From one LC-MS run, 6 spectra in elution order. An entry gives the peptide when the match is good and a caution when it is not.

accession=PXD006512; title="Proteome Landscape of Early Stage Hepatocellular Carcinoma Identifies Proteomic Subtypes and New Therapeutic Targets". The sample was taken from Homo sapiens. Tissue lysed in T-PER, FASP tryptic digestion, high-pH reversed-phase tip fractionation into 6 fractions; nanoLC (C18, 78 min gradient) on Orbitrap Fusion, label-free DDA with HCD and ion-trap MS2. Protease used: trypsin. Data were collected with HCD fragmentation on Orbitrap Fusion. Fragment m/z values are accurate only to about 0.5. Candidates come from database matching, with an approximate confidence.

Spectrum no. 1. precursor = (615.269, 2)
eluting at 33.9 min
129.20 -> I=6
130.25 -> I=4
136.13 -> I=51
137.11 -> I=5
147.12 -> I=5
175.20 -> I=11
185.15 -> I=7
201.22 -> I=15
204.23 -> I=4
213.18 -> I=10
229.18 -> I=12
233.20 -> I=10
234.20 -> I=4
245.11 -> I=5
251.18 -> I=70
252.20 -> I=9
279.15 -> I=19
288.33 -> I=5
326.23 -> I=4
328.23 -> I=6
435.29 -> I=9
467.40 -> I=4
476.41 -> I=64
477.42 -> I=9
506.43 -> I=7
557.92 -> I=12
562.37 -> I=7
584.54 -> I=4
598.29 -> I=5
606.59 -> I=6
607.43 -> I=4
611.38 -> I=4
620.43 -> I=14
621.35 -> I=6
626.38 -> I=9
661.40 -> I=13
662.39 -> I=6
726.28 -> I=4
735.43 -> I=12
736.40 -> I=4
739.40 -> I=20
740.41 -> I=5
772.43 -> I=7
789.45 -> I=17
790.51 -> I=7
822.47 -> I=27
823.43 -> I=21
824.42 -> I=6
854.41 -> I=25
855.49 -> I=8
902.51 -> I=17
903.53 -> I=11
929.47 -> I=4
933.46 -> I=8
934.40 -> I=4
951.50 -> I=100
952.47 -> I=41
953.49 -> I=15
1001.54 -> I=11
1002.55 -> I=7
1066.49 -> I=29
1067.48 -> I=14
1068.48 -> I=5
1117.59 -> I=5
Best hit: DYPDLAEEAGK plus a sodium ion in place of a proton (+21.982 Da), site not determined - 0.90
Taxon: Homo sapiens
Fragment matches: y(1)-H2O (129.20) | immonium Y (136.13) | y(1) (147.12) | y(2) (204.23) | a(2) (251.18) | b(2) (279.15) | y(9)++ (476.41) | y(10)++ (557.92) | y(6) (626.38) | y(7) (739.40) | y(7) 13C (740.41) | y(8) (854.41) | y(8) 13C (855.49) | y(9)-H2O (933.46) | y(9) (951.50) | y(9) 13C (952.47)

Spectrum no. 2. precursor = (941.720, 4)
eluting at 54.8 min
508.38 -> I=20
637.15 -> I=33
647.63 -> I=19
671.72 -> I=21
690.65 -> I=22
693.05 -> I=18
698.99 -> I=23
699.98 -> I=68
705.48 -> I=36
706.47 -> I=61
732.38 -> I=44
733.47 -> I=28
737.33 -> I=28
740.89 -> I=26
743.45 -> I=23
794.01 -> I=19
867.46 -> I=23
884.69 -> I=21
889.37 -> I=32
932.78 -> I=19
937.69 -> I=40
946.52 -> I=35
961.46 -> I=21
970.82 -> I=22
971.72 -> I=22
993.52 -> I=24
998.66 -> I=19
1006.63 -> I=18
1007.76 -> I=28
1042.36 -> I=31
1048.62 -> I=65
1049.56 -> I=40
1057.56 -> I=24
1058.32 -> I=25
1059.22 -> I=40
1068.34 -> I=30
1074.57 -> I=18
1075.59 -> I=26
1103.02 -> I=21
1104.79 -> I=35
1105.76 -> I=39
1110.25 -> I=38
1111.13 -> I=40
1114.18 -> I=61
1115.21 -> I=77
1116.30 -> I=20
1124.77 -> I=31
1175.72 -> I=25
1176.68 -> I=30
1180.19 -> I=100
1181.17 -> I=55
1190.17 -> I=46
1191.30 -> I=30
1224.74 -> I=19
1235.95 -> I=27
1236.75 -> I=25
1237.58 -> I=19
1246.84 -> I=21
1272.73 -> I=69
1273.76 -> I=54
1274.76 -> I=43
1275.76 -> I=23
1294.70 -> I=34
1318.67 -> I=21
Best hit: no confident match

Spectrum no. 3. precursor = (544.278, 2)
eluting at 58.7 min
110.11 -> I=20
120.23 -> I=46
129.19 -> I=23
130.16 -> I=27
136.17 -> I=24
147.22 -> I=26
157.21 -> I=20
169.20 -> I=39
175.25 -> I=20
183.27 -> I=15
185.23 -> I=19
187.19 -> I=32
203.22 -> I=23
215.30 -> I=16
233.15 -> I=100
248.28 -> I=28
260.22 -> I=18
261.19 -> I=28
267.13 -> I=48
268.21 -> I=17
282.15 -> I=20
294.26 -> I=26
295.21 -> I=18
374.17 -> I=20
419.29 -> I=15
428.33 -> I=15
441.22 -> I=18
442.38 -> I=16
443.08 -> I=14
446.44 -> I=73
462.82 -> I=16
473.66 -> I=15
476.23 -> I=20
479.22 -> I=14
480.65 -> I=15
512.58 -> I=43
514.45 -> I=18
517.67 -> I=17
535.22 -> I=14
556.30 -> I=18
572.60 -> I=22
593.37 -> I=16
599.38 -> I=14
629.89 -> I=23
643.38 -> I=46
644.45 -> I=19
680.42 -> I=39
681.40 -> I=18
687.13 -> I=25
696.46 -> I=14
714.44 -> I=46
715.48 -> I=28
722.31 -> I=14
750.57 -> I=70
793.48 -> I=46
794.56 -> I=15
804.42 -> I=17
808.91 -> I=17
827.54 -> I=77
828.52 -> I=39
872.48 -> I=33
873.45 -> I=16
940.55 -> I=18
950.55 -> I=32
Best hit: M(+15.99)ILASN(+0.98)FFK - 0.95
Formula: C51H78N10O14S
Theoretical neutral mass: 1086.5420 Da
Share of listed intensity explained: 36%
Taxon: Homo sapiens
Fragment matches: immonium F (120.23) | y(1)-H2O (129.19) | y(1)-NH3 (130.16) | y(1) (147.22) | a(2) (233.15) | b(2) (261.19) | y(2) (294.26) | b(3) (374.17) | y(3) (441.22) | prec-H2O++ (535.22) | y(4) (556.30) | y(5) (643.38) | y(5) 13C (644.45) | y(6) (714.44) | y(6) 13C (715.48) | y(7) (827.54) | y(7) 13C (828.52) | y(8) (940.55)

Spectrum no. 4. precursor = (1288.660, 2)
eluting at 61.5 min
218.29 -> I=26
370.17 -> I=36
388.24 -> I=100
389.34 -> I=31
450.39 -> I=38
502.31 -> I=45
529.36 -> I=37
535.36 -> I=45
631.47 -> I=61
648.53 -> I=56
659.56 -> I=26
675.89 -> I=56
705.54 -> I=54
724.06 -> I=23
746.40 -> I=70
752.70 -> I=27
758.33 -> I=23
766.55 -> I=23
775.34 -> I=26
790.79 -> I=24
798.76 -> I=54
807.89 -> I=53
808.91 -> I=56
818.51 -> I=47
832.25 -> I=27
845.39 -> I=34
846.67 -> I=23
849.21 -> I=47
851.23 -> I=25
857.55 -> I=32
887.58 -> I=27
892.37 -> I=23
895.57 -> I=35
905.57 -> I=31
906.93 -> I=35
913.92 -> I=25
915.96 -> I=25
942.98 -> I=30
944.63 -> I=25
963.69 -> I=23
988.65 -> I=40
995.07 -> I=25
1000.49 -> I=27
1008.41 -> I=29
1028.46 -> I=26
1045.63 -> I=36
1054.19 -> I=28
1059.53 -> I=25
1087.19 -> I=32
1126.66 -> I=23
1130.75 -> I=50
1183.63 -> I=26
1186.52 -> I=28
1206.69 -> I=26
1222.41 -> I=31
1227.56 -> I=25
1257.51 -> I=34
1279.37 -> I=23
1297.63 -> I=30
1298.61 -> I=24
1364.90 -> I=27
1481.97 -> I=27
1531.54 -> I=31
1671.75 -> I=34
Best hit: IHHFLGISTFSQYTVVDENAVAK - 0.99
Formula: C118H178N30O35
Theoretical neutral mass: 2575.3071 Da
Share of listed intensity explained: 39%
Taxon: Homo sapiens
Cleavage: one end was not made by the enzyme
Fragment matches: y(2) (218.29) | b(3)-H2O or y(4)-H2O (370.17) | b(3) or y(4) (388.24) | y(5) (502.31) | b(4) (535.36) | y(6) (631.47) | b(5) (648.53) | b(6) (705.54) | y(7) (746.40) | b(13)++ (766.55) | b(7) (818.51) | y(8) (845.39) | b(8)-H2O (887.58) | b(8) (905.57) | b(16)++ (915.96) | y(9) (944.63) | b(9)-H2O (988.65) | y(10) (1045.63) | b(20)++ (1130.75) | y(15) (1671.75)

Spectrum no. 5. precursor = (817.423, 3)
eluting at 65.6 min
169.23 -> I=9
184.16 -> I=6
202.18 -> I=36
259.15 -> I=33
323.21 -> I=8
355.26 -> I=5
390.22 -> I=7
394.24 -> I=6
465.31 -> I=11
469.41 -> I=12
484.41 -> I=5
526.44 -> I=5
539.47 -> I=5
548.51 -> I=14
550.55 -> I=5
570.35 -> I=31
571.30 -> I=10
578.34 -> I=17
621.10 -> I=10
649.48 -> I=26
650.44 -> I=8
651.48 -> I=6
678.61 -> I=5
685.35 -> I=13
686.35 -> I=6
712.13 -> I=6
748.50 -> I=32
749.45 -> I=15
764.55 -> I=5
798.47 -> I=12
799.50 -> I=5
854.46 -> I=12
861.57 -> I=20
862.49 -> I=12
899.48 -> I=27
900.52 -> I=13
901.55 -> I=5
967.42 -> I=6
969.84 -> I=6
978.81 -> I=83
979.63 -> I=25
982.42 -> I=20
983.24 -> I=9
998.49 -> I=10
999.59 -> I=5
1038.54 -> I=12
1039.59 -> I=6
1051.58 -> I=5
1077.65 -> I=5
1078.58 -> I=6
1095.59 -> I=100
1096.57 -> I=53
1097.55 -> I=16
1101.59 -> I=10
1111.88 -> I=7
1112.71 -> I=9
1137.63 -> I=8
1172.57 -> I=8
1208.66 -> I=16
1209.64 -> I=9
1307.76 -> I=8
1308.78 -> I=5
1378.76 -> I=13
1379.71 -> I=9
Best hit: NSGMPPGAAAIAVLPVTLDTPM(+57.02)NR - 0.30; alternatively NSGMPPGAAAIAVLPVTLD(+57.02)TPMNR - 0.10
Fragment matches under the best match: b(2)-H2O (184.16) | b(2) (202.18) | b(3) (259.15) | b(4) (390.22) | b(10) (854.46) | b(11) (967.42) | b(21)-H2O++ (978.81) | y(19)++ (982.42) | b(12) (1038.54) | b(12) 13C (1039.59) | b(13) (1137.63)

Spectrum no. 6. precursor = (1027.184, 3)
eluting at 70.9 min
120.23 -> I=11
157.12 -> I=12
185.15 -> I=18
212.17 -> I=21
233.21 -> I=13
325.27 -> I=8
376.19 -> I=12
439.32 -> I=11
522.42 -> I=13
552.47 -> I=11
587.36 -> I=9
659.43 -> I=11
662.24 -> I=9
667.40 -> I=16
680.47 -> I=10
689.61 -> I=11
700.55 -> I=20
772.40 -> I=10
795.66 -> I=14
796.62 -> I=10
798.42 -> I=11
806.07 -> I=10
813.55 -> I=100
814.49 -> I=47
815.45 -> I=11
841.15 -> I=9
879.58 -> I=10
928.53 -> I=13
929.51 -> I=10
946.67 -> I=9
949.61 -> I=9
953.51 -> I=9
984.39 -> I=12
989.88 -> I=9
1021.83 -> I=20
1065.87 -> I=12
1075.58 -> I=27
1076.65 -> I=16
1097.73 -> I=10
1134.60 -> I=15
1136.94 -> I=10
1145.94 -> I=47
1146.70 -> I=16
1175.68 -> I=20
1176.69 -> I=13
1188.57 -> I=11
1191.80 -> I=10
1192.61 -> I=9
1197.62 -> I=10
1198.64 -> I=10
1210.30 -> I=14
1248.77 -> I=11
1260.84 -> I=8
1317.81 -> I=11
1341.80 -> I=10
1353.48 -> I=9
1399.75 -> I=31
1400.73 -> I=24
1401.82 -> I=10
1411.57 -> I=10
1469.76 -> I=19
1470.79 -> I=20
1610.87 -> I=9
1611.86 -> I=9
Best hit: ALLTSVLHDDKEFPNPNIFDPGHFLDK - 0.90
Formula: C142H211N35O42
Theoretical neutral mass: 3078.5451 Da
Share of listed intensity explained: 52%
Taxon: Homo sapiens
Cleavage: one end was not made by the enzyme
Fragment matches: immonium F (120.23) | a(2) (157.12) | b(2) (185.15) | y(4) (522.42) | y(5) (659.43) | b(12)++ (662.24) | b(7)-H2O (680.47) | y(12)++ (700.55) | y(14)++ (806.07) | y(7) (813.55) | y(7) 13C (814.49) | b(15)++ (841.15) | y(15)++ (879.58) | y(8) (928.53) | b(17)++ (946.67) | y(18)++ (1065.87) | y(9) (1075.58) | b(11)-H2O (1175.68) | y(10) (1188.57) | y(20)++ (1191.80) | b(24)++ (1353.48) | y(12) (1399.75) | y(12) 13C (1400.73) | b(13) (1469.76) | b(13) 13C (1470.79) | y(14) (1610.87) | y(14) 13C (1611.86)